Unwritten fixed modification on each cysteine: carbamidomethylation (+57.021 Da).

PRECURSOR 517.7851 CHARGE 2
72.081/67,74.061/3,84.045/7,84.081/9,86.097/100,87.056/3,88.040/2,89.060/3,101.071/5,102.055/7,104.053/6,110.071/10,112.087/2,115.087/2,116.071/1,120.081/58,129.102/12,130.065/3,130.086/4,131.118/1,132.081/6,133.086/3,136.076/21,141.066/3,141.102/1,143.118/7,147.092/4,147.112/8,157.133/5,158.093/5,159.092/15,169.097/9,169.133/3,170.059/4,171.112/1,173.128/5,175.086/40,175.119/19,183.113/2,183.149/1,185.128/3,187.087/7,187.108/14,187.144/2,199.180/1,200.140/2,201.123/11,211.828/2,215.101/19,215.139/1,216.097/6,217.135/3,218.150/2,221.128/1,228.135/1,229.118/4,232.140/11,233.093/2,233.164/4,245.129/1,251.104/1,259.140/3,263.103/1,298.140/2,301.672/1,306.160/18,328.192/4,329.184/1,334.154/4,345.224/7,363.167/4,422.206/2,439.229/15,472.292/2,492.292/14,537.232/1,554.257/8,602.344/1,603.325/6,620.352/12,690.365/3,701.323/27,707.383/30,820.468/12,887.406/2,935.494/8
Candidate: VDLSQFIGR
Estimated probability: 99%
Close rivals: none close
Modifications: none
Monoisotopic mass: 1033.5556 Da
Error: +0.0 ppm
Explained intensity: 58%
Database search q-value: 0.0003
Precursor neutral mass: 1033.556 Da
Annotated peaks:
imm V	72.081
imm Q-NH3	84.045
imm L/I	86.097
imm D	88.040
imm Q	101.071
imm R-NH3	112.087
imm F	120.081
int IG-CO	143.118
y1-NH3	158.093
int IG	171.112
int LS-CO	173.128
y1	175.119
int LS-H2O	183.113
a2	187.108
int LS	201.123
b2	215.101
int SQ	216.097
int DL	229.118
y2	232.140
int LSQ	329.184
y3	345.224
int SQF	363.167
y4	492.292
y5-NH3	603.325
y5	620.352
y6	707.383
y7	820.468
y8	935.494

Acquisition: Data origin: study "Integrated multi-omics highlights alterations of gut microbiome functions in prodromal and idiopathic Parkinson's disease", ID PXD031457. Multi-omics study (metagenomics, metatranscriptomics, metabolomics and metaproteomics) of fecal microbiomes from people with Parkinson's disease, people with idiopathic REM sleep behaviour disorder (a prodrome of Parkinson's disease) and healthy controls. These runs are label-free metaproteomics of stool samples, aimed at functional differences of the gut microbiome between the groups. Sample conditions: organism: human gut metagenome; material: feces. The proteins underwent trypsin digestion. Instrument = Q Exactive HF.